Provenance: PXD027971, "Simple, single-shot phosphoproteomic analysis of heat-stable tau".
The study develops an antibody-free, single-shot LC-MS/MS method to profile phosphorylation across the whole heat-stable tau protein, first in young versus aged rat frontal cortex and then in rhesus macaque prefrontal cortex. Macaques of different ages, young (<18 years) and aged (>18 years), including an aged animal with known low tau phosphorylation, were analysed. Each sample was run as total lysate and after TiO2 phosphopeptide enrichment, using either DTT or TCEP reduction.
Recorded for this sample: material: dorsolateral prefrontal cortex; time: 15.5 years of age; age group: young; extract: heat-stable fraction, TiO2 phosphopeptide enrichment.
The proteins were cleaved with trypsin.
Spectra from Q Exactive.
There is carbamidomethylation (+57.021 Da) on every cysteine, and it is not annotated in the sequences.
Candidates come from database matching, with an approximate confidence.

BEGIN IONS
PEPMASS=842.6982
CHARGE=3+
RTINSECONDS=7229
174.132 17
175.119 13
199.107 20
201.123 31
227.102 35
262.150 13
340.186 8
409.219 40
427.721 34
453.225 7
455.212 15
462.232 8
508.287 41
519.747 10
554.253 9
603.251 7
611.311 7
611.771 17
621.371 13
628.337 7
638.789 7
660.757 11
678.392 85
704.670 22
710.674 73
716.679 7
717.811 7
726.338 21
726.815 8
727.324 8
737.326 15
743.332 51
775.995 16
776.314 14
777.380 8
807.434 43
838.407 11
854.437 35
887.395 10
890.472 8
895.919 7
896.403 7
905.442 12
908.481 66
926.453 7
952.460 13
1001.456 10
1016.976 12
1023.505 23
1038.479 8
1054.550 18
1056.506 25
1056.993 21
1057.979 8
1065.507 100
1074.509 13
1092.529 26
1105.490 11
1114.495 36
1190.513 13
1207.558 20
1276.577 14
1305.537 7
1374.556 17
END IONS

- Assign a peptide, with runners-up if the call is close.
  1. SLPELDRDKS(ph)DS(ph)DTEGLVFSR [near certain]

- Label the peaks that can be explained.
  175.119 = y1; 262.150 = y2; 409.219 = y3; 508.287 = y4; 621.371 = y5; 678.392 = y6; 807.434 = y7; 908.481 = y8; 1023.505 = y9; 1190.513 = y10; 1305.537 = y11; 775.995 = y19+++; 201.123 = b2; 926.453 = b8; 1054.550 = b9; 890.472 = y8-H2O; 1092.529 = y10-H3PO4; 1207.558 = y11-H3PO4; 1374.556 = y12-H3PO4; 887.395 = y15-H3PO4++; 1001.456 = y17-H3PO4++; 1114.495 = y19-H3PO4++; 199.107 = PE-CO internal; 227.102 = PE internal; 340.186 = LPE internal; 455.212 = PELD internal; 611.311 = PELDR internal; 726.338 = PELDRD internal